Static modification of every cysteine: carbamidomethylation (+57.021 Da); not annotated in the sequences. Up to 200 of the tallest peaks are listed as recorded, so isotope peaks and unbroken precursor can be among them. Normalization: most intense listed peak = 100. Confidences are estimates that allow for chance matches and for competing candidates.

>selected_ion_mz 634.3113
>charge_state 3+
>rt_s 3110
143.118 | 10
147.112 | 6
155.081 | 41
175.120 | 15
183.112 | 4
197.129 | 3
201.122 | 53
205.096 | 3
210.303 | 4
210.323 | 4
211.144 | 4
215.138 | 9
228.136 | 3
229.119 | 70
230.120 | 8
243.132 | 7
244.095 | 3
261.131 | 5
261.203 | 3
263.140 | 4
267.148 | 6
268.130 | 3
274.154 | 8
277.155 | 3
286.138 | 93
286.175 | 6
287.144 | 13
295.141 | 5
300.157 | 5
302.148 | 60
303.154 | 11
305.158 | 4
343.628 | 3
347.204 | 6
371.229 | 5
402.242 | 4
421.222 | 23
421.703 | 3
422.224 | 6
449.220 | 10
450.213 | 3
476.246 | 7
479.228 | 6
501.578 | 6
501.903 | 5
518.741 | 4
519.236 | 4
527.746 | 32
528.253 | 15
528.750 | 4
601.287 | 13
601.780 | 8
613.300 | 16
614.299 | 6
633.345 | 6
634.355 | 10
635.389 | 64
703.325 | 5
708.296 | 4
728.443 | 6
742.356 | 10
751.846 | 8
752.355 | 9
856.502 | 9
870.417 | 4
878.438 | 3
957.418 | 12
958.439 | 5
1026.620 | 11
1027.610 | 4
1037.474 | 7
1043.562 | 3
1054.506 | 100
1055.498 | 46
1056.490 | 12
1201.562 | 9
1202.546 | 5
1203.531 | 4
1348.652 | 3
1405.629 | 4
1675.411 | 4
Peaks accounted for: 175.120: y1 +R | 347.204: y3 +AT | 476.246: y4 +E | 613.300: y5 +H | 742.356: y6 +E | 870.417: y7 +Q | 479.228: y8²⁺ +S | 1054.506: y9 +P | 527.746: y9²⁺ | 1201.562: y10 +F | 601.287: y10²⁺ | 1348.652: y11 +F | 1405.629: y12 +G | 703.325: y12²⁺ | 751.846: y13²⁺ +P | 229.119: b2 +DL | 286.138: b3 +G | 1037.474: y9-NH3 | 518.741: y9-H2O²⁺ | 519.236: y9-NH3²⁺ | 268.130: b3-H2O | 201.122: a2 | 155.081: internal PG | 205.096: internal GF | 211.144: internal LP | 302.148: internal PGF | 449.220: internal PGFF | 708.296: internal PSQEHE | 230.120: b2 M+1 | 287.144: b3 M+1 | 303.154: internal PGF M+1 | 528.253: y9²⁺ M+1 | 528.750: y9²⁺ M+2 | 614.299: y5 M+1
Proposed peptide: DLGLPGFFPSQEHEATR (confidence 0.99)
Formula: C85H125N23O27; Theoretical neutral mass: 1899.9115 Da; Error: +0.3 ppm; Protein's organism: Homo sapiens; Measured neutral mass: 1899.912 Da

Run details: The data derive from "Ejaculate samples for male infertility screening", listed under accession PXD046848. The sample material stems from Homo sapiens. Experimental condition: material: spermatozoa; clinical group: healthy normozoospermic fertile. Peptides were produced with trypsin as the protease. What were the spectra measured on? Q Exactive HF.